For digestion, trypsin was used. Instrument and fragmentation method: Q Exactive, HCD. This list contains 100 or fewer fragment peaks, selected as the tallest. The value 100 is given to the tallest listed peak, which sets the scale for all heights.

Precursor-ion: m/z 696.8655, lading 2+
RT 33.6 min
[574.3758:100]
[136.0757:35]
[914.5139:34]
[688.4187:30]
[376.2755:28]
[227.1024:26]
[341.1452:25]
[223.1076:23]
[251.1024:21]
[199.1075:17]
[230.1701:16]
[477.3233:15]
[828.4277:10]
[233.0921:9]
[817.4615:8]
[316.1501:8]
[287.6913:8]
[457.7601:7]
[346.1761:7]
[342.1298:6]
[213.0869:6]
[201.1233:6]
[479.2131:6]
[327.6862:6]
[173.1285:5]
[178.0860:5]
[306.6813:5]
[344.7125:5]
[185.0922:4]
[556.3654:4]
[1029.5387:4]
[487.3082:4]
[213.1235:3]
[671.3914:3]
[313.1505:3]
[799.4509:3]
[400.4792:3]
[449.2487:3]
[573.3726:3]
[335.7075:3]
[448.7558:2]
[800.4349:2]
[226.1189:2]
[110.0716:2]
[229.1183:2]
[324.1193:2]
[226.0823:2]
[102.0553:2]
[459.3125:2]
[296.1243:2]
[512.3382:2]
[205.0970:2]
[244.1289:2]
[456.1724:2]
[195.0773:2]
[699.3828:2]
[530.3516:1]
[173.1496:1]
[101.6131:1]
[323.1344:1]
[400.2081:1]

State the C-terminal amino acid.
Lysine, symbol K.

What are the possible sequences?
YSLDPENPTK[TMT6plex]
Confidence: 99%

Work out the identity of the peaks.
376.2755: y1
477.3233: y2
574.3758: y3
688.4187: y4
817.4615: y5
914.5139: y6
457.7601: y6^2
1029.5387: y7
251.1024: b2
479.2131: b4
459.3125: y2-H2O
556.3654: y3-H2O
671.3914: y4-NH3
799.4509: y5-H2O
800.4349: y5-NH3
448.7558: y6-H2O^2
449.2487: y6-NH3^2
233.0921: b2-H2O
346.1761: b3-H2O
223.1076: a2
173.1285: internal SL-CO
185.0922: internal DP-CO
199.1075: internal PT
201.1233: internal SL
213.0869: internal DP
227.1024: internal PE
229.1183: internal LD
313.1505: internal NPT
316.1501: internal SLD
323.1344: internal PEN-H2O
324.1193: internal DPE-H2O
341.1452: internal PEN
342.1298: internal DPE
456.1724: internal DPEN
102.0553: imm. E
136.0757: imm. Y
230.1701: tag ion